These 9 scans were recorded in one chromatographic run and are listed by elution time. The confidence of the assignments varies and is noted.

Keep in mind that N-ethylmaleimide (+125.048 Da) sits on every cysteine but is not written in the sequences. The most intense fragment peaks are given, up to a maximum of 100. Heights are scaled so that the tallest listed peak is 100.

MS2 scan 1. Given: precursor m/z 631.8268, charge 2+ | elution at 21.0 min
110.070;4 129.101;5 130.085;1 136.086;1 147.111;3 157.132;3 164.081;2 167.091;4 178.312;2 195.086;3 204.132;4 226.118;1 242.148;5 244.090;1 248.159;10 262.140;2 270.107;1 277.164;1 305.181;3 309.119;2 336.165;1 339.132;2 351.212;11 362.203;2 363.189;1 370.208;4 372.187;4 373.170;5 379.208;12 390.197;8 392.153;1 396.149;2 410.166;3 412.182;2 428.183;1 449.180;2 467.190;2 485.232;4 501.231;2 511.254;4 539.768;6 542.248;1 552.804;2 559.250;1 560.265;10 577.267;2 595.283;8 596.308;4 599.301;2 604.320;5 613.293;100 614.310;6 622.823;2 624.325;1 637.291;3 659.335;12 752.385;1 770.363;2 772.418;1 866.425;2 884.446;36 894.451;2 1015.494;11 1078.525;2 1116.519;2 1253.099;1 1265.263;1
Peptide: AIGHPQPAQDTK - 99%
Elemental formula: C54H87N17O18
Calculated monoisotopic mass: 1261.6415 Da
Precursor error: -1.9 ppm
Bonds covered: 9 of 11
Fragment annotation: imm(H) 110.070, y1-H2O 129.101, y1-NH3 130.085, y1 147.111, a2 157.132, b3 242.148, y2 248.159, a4 351.212, y3 363.189, b4 379.208, int(PAQD) 412.182, y9^2+ 511.254, y10^2+ 539.768, y11^2+ 596.308, b6 604.320, p-H2O^2+ 622.823, int(PQPAQD) 637.291, y6 659.335, y7-NH3 770.363, b8 772.418, y8-H2O 866.425, y8 884.446, b10 1015.494, y10 1078.525

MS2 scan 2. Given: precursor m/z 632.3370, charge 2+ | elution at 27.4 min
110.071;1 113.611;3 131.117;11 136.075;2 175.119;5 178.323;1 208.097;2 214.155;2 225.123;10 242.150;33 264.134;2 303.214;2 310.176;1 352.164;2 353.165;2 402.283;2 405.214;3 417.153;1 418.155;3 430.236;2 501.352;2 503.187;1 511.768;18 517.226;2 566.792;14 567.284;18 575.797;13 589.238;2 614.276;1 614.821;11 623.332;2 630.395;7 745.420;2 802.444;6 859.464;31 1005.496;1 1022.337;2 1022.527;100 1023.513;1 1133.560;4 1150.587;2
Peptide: IQDNYEVVRK - 99%
Elemental formula: C55H90N16O18
Calculated monoisotopic mass: 1262.6619 Da
Precursor error: -1.9 ppm
Bonds covered: 6 of 9
Fragment annotation: imm(Y) 136.075, a2 214.155, b2-NH3 225.123, b2 242.150, y2 303.214, y3 402.283, y4 501.352, y8^2+ 511.768, y9-H2O^2+ 566.792, y9-NH3^2+ 567.284, y9^2+ 575.797, p-H2O^2+ 623.332, y5 630.395, y8-NH3 1005.496, y8 1022.527, y9-NH3 1133.560, y9 1150.587

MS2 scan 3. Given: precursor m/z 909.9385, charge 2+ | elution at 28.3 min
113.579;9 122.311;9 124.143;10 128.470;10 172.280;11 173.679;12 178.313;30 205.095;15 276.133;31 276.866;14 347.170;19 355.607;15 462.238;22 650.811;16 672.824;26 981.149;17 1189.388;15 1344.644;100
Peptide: GFAAQPNATANNASTAGGAK - 60%
Fragment annotation: b2 205.095, b3 276.133, b4 347.170, y15^2+ 672.824, y15 1344.644

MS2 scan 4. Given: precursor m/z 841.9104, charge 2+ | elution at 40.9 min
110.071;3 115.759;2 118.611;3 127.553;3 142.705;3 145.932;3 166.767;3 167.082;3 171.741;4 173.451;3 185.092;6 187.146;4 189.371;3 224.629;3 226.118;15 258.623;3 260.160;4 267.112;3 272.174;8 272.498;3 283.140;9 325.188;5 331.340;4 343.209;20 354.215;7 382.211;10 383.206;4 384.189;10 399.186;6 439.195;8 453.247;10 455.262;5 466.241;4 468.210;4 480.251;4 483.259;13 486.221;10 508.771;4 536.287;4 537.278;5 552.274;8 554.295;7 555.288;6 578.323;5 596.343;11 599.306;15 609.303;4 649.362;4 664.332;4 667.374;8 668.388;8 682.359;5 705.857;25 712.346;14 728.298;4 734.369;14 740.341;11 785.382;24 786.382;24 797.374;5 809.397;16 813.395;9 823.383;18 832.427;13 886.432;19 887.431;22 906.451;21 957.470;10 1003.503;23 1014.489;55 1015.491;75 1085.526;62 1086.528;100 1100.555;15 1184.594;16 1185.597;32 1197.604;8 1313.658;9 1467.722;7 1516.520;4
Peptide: PSVDSPPPPPPPHAQY - 90%
Elemental formula: C78H111N19O23
Calculated monoisotopic mass: 1681.8100 Da
Precursor error: -2.2 ppm
Bonds covered: 8 of 15
Fragment annotation: imm(H) 110.071, b2-H2O 167.082, b2 185.092, b4 399.186, b5-H2O 468.210, b5 486.221, y11^2+ 599.306, y6 712.346, y7 809.397, y8 906.451, y9 1003.503, y10 1100.555, y11 1197.604

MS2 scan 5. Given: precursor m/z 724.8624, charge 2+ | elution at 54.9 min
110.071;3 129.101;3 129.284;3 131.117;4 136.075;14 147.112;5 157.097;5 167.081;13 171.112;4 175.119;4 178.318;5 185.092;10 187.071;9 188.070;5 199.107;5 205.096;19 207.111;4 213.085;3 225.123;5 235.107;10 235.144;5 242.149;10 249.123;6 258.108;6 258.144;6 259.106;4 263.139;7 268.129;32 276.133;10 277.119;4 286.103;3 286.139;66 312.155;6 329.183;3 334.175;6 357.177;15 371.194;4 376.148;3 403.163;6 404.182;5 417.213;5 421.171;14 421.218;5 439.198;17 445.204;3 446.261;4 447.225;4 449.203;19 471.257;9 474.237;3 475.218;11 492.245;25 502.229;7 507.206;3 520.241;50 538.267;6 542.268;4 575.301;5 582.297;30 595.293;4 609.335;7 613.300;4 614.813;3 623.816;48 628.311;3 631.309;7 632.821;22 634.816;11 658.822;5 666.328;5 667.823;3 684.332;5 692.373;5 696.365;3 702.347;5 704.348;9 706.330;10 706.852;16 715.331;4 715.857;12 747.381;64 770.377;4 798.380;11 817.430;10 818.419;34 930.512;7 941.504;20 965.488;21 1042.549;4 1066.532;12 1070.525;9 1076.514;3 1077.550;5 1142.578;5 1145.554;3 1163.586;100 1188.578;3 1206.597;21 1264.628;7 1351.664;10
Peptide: PSTPTFAPVMSGTR - 99%
Elemental formula: C63H101N17O20S
Calculated monoisotopic mass: 1447.7129 Da
Precursor error: -1.9 ppm
Bonds covered: 8 of 13
Fragment annotation: a2 157.097, b2-H2O 167.081, int(TP-CO) 171.112, y1 175.119, b2 185.092, int(TP) 199.107, int(TF) 249.123, a3 258.144, b3-H2O 268.129, b3 286.139, int(PTFA) 417.213, int(TPTF) 447.225, y9-H2O^2+ 474.237, y11^2+ 582.297, b6-H2O 613.300, y12-H2O^2+ 623.816, b6 631.309, y12^2+ 632.821, y13-NH3^2+ 667.823, b7-H2O 684.332, b7 702.347, p-H2O^2+ 715.857, y7 747.381, y8 818.419, y9 965.488, y10 1066.532, y11 1163.586, y12 1264.628, y13 1351.664

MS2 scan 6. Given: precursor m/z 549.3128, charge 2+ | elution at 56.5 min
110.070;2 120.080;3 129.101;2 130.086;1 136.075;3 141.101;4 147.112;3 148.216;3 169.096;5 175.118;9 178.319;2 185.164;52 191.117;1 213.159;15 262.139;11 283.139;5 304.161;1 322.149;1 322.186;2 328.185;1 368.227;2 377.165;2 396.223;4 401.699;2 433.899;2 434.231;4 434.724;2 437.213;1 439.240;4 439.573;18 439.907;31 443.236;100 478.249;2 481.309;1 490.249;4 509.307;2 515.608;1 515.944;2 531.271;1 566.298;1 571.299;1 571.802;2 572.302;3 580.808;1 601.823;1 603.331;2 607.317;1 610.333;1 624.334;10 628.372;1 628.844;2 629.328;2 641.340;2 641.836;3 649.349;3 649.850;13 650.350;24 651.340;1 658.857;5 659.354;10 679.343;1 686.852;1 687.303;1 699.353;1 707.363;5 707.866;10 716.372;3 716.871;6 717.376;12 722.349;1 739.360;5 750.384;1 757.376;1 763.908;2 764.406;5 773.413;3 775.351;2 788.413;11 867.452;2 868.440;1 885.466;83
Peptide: VIPANLLDDK - 99%
Elemental formula: C49H84N12O16
Calculated monoisotopic mass: 1096.6128 Da
Precursor error: -1.6 ppm
Bonds covered: 8 of 9
Fragment annotation: y1-H2O 129.101, y1-NH3 130.086, int(PA-CO) 141.101, y1 147.112, int(PA) 169.096, a2 185.164, b2 213.159, y2 262.139, int(PAN) 283.139, y3 377.165, int(IPAN) 396.223, y8-H2O^2+ 434.231, y8-NH3^2+ 434.724, y8^2+ 443.236, y4 490.249, int(PANLL) 509.307, y5 603.331, int(PANLLD) 624.334, y6 717.376, y7 788.413, y8-H2O 867.452, y8-NH3 868.440, y8 885.466

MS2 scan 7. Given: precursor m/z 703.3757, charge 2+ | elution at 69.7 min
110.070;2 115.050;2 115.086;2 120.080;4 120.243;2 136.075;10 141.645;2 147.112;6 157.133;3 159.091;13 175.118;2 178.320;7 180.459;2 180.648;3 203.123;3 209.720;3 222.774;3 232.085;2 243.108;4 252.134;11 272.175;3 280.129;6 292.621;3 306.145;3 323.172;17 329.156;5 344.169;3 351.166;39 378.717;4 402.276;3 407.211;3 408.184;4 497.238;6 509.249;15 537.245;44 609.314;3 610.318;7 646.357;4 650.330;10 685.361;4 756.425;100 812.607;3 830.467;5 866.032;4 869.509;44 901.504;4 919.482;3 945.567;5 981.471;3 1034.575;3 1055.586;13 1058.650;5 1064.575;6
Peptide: (-18.01)-EPAAWLPAADAALK - 40%
Fragment annotation: y1 147.112, imm(W) 159.091, a3 252.134, b3 280.129, a4 323.172, b4 351.166, y8^2+ 378.717, int(PAADAA) 497.238, a5 509.249, b5 537.245, b6 650.330, y8 756.425, y9 869.509, y10 1055.586

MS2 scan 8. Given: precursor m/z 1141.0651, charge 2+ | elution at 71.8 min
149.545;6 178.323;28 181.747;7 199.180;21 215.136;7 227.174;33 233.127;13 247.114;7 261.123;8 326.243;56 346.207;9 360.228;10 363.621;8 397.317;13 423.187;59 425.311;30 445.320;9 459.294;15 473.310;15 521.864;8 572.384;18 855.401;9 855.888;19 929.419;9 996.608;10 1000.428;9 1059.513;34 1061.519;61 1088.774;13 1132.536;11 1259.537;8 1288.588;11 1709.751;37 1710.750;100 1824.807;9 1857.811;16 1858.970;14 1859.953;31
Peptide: LIVVFPGGGRPAYGADSSNPYGS - 90%
Elemental formula: C103H153N27O32
Calculated monoisotopic mass: 2280.1175 Da
Precursor error: -0.8 ppm
Bonds covered: 6 of 22
Fragment annotation: a2 199.180, b2 227.174, b3 326.243, a4 397.317, y4 423.187, b4 425.311, int(IVVF) 459.294, b5 572.384, b10 996.608, p-NH3^2+ 1132.536, y18 1709.751, b19 1858.970

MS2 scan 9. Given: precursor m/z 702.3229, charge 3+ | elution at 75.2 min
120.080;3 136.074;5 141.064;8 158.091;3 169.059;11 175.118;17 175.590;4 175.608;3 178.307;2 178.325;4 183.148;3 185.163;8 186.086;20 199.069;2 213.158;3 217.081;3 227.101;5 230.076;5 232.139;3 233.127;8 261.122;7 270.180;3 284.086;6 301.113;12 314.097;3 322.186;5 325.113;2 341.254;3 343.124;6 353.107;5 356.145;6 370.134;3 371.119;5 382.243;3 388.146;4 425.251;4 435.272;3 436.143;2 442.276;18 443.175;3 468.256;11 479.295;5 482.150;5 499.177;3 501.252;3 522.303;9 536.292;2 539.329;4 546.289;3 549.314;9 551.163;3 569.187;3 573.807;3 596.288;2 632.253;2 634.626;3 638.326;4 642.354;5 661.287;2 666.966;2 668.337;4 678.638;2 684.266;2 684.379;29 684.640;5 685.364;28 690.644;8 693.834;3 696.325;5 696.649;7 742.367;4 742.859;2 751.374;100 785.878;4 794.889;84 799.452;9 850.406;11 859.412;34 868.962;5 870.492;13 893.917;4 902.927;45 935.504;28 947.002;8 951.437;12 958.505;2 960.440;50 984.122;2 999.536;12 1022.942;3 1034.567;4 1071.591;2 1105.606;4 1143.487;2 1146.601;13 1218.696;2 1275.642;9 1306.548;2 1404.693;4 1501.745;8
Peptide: ANDSESPEEFEALHNLFR - 75%; ANDSESPEEFEAIHNIFR - 25%
The I/L forms fit the peaks equally well.
Fragment annotation for the first candidate: imm(F) 120.080, a2 158.091, b2-NH3 169.059, y1 175.118, b2 186.086, int(SE-H2O) 199.069, int(SE) 217.081, int(PE) 227.101, int(ND) 230.076, b3-NH3 284.086, b3 301.113, y2 322.186, int(PEE) 356.145, b4-H2O 370.134, b4-NH3 371.119, b4 388.146, y3 435.272, int(ESPE) 443.175, b5-H2O 499.177, y4 549.314, y9^2+ 573.807, int(PEEFE) 632.253, y10^2+ 638.326, p-H2O^3+ 696.325, p-NH3^3+ 696.649, y12-H2O^2+ 742.367, y12-NH3^2+ 742.859, y12^2+ 751.374, y13-H2O^2+ 785.878, y13^2+ 794.889, y6 799.452, y14-H2O^2+ 850.406, y14^2+ 859.412, y7 870.492, y15-H2O^2+ 893.917, y15^2+ 902.927, y16-H2O^2+ 951.437, y16^2+ 960.440, y8 999.536, y9 1146.601, y10 1275.642, y11 1404.693, y12 1501.745

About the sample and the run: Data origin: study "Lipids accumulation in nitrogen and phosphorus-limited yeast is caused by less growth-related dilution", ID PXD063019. The study's record names Yarrowia lipolytica and Rhodotorula toruloides. Sample conditions: strain: IFO0880; material: cells; method: label-free data-dependent acquisition, Orbitrap Fusion Lumos. Enzyme used for proteolysis: trypsin. The experiment used HCD for fragmentation.